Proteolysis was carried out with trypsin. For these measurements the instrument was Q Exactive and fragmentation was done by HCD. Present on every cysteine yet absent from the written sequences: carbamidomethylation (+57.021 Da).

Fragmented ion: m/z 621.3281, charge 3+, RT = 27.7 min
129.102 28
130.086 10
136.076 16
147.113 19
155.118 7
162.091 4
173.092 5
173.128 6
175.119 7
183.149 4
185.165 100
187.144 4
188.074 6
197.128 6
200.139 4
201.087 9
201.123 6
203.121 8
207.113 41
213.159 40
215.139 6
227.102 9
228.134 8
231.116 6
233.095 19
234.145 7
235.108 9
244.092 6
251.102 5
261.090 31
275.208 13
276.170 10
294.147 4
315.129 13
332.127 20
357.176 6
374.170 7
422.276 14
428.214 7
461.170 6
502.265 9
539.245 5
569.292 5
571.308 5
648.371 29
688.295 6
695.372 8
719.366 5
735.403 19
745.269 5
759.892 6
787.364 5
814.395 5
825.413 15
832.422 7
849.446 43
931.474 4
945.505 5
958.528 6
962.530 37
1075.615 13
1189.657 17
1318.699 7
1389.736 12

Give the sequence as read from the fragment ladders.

Precursor neutral mass is 1860.962 Da (m/z 621.3281, charge state 3+).

y ions, from the C-terminus, starting at water plus a proton (19.018):
y1 147.113: +128.095 = K
y2 275.208: +128.095 = K
y3 422.276: +147.068 = F
y5 648.371: +226.095 = possibly E + P
y6 735.403: +87.032 = S
y7 849.446: +114.043 = N
y8 962.530: +113.084 = L/I
y9 1075.615: +113.085 = L/I
y10 1189.657: +114.042 = N
y11 1318.699: +129.042 = E
y12 1389.736: +71.037 = A
Between the last y ion and the whole peptide (MH+): 472.23 = unidentified residues

In the b series, reading runs from the N-terminus and begins at a proton (1.007):
b2 213.159: +212.152 = possibly L/I + V
b? 787.364: +574.205 = unidentified residues

Joining the ladders at b 213.159 and y 1389.736: 260.08 = possibly E + M

Together the steps give [212.152][260.08]AENLLNS[226.095]FKK, with each open stretch written as its mass. Each L may be isoleucine.

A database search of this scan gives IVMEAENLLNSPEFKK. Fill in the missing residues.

The gap of 212.152 is IV, calculated 212.152.
The gap of 260.08 is ME, calculated 260.083.
The gap of 226.095 is PE, calculated 226.095.
Peptide mass: 1860.966 Da (calculated).

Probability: 99%
Ions assigned: 129.102 y1-H2O+; 130.086 y1-NH3+; 147.113 y1+; 173.092 internal EA-CO; 185.165 a2+; 200.139 internal NL-CO; 201.087 internal EA; 203.121 internal VM-CO; 213.159 b2+; 227.102 internal PE; 228.134 internal NL; 231.116 internal VM; 233.095 internal ME-CO; 244.092 internal EN; 261.090 internal ME; 275.208 y2+; 276.170 internal FK; 315.129 internal AEN; 332.127 internal MEA; 357.176 internal ENL; 374.170 internal PEF; 422.276 y3+; 428.214 internal AENL; 461.170 internal MEAE; 502.265 internal PEFK; 648.371 y5+; 695.372 y12++; 735.403 y6+; 759.892 y13++; 787.364 b7+; 825.413 y14++; 832.422 y7-NH3+; 849.446 y7+; 945.505 y8-NH3+; 962.530 y8+; 1075.615 y9+; 1189.657 y10+; 1318.699 y11+; 1389.736 y12+